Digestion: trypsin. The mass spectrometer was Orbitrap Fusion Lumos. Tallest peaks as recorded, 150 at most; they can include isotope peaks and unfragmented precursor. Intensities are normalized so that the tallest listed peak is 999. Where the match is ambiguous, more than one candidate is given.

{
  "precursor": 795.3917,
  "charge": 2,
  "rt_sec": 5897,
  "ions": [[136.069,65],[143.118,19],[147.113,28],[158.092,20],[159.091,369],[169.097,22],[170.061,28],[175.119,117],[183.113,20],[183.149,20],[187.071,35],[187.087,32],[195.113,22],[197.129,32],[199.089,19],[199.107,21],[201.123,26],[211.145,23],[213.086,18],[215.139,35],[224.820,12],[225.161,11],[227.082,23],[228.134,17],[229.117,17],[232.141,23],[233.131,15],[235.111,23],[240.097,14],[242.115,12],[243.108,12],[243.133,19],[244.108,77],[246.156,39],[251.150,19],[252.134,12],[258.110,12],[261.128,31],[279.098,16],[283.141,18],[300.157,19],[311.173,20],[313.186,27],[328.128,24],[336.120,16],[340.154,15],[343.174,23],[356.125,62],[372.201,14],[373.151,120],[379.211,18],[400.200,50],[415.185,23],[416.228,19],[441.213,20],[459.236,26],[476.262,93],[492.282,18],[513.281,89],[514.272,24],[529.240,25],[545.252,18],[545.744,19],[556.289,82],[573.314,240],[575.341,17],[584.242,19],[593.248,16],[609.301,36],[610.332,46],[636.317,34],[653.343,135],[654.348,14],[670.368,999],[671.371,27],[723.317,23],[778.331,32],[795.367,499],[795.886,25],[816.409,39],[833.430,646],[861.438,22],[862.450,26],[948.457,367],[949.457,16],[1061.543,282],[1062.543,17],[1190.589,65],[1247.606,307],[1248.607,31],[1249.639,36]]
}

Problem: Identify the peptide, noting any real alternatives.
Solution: GVWGEIDYPPPFGR - near certain, 98%

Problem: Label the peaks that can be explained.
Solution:
158.092 → y(1)-17
159.091 → imm. W
175.119 → y(1)
187.071 → internal-GE
195.113 → internal-PP
201.123 → internal-ID-28
215.139 → internal-EI-28
229.117 → internal-ID
232.141 → y(2)
243.133 → internal-EI
244.108 → internal-WG
279.098 → internal-DY
300.157 → internal-GEI
343.174 → b(3)
372.201 → a(4)
373.151 → internal-WGE
379.211 → y(3)
400.200 → b(4)
415.185 → internal-GEID
459.236 → y(4)-17
476.262 → y(4)
529.240 → b(5)
556.289 → y(5)-17
573.314 → y(5)
653.343 → y(6)-17
654.348 → y(6)-17 iso1
670.368 → y(6)
671.371 → y(6) iso1
816.409 → y(7)-17
833.430 → y(7)
948.457 → y(8)
949.457 → y(8) iso1
1061.543 → y(9)
1062.543 → y(9) iso1
1190.589 → y(10)
1247.606 → y(11)
1248.607 → y(11) iso1

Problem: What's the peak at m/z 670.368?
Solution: Assignment for m/z 670.368: y(6), i.e. the last 6 residues (PPPFGR), charge 1+.

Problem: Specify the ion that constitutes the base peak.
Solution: m/z 670.368 is labelled y(6), which refers to the last 6 residues (PPPFGR), charge 1+.

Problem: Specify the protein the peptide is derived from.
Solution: ATP citrate synthase (g.24357, A0A1B6EQA5, Cuerna arida), residues 275 to 288; it is shared, with other genes numbering 1.

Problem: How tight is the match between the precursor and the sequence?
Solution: Taking 795.3910 as the calculated m/z, the error equals +0.9 ppm.